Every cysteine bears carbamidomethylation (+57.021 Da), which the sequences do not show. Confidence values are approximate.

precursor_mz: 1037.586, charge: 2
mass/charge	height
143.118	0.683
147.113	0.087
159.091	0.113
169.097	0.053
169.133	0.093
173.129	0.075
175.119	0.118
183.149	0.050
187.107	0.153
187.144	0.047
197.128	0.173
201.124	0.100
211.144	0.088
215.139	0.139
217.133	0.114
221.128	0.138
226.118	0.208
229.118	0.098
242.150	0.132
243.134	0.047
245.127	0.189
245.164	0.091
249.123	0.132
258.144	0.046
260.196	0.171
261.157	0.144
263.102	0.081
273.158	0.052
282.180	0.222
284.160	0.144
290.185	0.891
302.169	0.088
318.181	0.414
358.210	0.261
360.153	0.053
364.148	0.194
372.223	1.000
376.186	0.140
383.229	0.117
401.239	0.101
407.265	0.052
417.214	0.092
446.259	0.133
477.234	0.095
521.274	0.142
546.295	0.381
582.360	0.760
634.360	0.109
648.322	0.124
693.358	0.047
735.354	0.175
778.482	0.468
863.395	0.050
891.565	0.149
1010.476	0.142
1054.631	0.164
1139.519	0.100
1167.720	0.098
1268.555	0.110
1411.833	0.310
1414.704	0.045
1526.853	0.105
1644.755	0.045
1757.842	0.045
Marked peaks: 147.113 y1; 169.097 b2-H2O; 187.107 b2; 258.144 y2-NH3; 282.180 b3-H2O; 284.160 internal SIT-H2O; 302.169 internal SIT; 358.210 internal PFL; 360.153 internal FDP; 364.148 internal TFD; 372.223 y3; 383.229 b4-H2O; 401.239 b4; 407.265 internal LPVP; 477.234 internal ITFD; 521.274 internal PFLY; 582.360 y5; 634.360 internal PFLYL; 778.482 y7; 891.565 y8; 1054.631 y9; 1167.720 y10; 1411.833 y12; 1526.853 y13
Top hit: VSITFDPFLYLPVPLPQK
Conf.: 0.99
Also possible: none
Modified residues: none
Calculated monoisotopic mass: 2073.1551 Da
Share of listed intensity explained: 44%
Cleavages seen: 11 of 17
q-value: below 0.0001
From protein: Ubiquitin carboxyl-terminal hydrolase 19 (USP19, O94966)
Position in protein: 662-679
Taxon: Homo sapiens
Precursor neutral mass: 2073.157 Da
Residues the ladder does not order: V1-S2, I3-T4, P7-F8, P12-V13, P14-L15, P16-Q17

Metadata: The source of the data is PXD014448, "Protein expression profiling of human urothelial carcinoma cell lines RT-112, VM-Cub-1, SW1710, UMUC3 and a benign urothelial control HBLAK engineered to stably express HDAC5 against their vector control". In terms of species, the sample is from Homo sapiens. Conditions of this sample: strain: UM-UC-3; material: cultured cells; genotype: HDAC5 overexpression (lentiviral); health: urothelial carcinoma; medium: DMEM GlutaMAX with 10% fetal calf serum. For digestion, trypsin was used. MS2 spectra: HCD, acquired on Q Exactive.